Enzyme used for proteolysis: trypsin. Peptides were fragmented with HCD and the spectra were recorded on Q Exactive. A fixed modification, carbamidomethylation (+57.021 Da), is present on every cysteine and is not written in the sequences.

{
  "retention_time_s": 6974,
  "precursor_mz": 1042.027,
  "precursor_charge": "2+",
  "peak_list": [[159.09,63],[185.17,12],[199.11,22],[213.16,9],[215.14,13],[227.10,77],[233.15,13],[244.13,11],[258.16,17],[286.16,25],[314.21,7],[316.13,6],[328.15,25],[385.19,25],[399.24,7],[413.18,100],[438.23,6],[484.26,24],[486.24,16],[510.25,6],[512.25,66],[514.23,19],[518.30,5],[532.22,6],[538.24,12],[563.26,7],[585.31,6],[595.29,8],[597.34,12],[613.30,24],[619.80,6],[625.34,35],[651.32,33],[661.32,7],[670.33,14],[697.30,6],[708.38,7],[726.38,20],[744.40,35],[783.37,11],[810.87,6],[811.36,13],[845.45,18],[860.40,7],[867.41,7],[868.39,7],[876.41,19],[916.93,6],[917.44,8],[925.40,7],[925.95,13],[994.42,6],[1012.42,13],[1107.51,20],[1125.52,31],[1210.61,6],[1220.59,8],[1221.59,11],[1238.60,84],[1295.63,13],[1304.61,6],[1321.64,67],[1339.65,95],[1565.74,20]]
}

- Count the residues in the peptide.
  19 amino acid residues.

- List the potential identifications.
  TNGQHICGGSLITPEWVLT, probability 0.99

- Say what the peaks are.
  159.09: Imm-W, 185.17: VL-CO internal, 199.11: TP internal, 213.16: VL internal, 215.14: y2-H2O, 227.10: PE internal, 233.15: y2, 258.16: WV-CO internal, 286.16: WV internal, 314.21: y3-H2O, 316.13: EW internal, 328.15: TPE internal, 399.24: WVL internal, 413.18: PEW internal, 510.25: a5, 512.25: PEWV internal, 514.23: TPEW internal, 518.30: y4, 538.24: b5, 563.26: b11²⁺, 619.80: b12²⁺, 625.34: PEWVL internal, 651.32: b6, 661.32: b13-H2O²⁺, 670.33: b13²⁺, 726.38: y6-H2O, 744.40: y6, 783.37: b15²⁺, 811.36: b7, 845.45: y7, 867.41: b16-H2O²⁺, 876.41: b16²⁺, 917.44: b17-NH3²⁺, 925.40: b9, 925.95: b17²⁺, 994.42: b10-H2O, 1012.42: b10, 1107.51: b11-H2O, 1125.52: b11, 1210.61: a12, 1220.59: b12-H2O, 1221.59: b12-NH3, 1238.60: b12, 1321.64: b13-H2O, 1339.65: b13, 1565.74: b15

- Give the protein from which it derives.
  Peptidase S1 domain-containing protein (NEMVEDRAFT_v1g26281, A7S377), residues 21 to 39.

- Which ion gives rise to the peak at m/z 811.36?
  The peak at m/z 811.36 comes from b7, that is, the first 7 residues (TNGQHIC), charge 1+.